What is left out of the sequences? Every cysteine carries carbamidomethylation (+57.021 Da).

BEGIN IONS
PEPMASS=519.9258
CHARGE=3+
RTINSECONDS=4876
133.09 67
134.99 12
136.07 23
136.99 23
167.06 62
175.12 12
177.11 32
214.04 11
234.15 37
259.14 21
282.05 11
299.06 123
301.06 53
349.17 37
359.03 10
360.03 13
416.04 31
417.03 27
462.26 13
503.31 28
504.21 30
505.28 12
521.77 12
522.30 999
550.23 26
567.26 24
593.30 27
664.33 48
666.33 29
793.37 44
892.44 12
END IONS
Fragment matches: 136.07 (immonium Y), 234.15 (y2), 349.17 (y3), 462.26 (y4), 550.23 (b5-NH3), 567.26 (b5), 593.30 (y5), 664.33 (y6), 666.33 (b6), 793.37 (y7), 892.44 (y8)
Match: QGFYAVVEAMIDSK 99%
PTMs: none | Chemical formula: C70H108N16O22S | Precursor mass error: +0.7 ppm | Share of listed intensity explained: 17% | Bonds covered: 8 of 13 | Order taken from the database: Q1-A5, S13-K14

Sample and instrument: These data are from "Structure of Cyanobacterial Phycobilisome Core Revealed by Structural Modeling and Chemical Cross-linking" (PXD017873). Species of origin: Synechocystis sp. PCC 6803 substr. GT-S. Sample details: treatment: BS3 chemical cross-linking. Enzyme used for proteolysis: trypsin. Run on Q Exactive HF.